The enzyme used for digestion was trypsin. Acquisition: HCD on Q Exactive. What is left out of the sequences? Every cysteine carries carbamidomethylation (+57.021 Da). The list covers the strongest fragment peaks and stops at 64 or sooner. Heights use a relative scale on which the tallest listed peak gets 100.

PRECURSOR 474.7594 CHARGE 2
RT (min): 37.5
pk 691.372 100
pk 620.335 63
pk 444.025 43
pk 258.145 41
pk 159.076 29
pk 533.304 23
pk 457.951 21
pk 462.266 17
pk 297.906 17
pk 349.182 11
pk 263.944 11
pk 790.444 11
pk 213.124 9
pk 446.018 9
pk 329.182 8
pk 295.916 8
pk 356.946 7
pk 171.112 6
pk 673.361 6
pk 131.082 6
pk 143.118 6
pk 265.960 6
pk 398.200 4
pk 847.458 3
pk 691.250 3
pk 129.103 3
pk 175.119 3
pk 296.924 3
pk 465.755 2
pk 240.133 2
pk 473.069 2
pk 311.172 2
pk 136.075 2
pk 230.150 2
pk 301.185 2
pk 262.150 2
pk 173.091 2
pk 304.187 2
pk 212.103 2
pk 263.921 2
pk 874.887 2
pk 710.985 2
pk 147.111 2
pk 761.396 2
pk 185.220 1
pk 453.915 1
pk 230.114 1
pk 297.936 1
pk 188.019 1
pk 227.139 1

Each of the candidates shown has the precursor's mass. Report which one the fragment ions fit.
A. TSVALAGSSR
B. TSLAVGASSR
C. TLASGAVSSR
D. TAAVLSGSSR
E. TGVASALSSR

Candidate E.

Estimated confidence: confident
Ions assigned:
a2+: 131.082
VA-CO internal: 143.118
b2+: 159.076
VA internal: 171.112
y1+: 175.119
ASA-H2O internal: 212.103
ASA internal: 230.114
a3+: 230.150
b3-H2O+: 240.133
b3+: 258.145
y2+: 262.150
a4+: 301.185
b4-H2O+: 311.172
b4+: 329.182
y3+: 349.182
b5-H2O+: 398.200
y4+: 462.266
precursor-H2O++: 465.755
y5+: 533.304
y6+: 620.335
y7-H2O+: 673.361
y7+: 691.372
y8+: 790.444
y9+: 847.458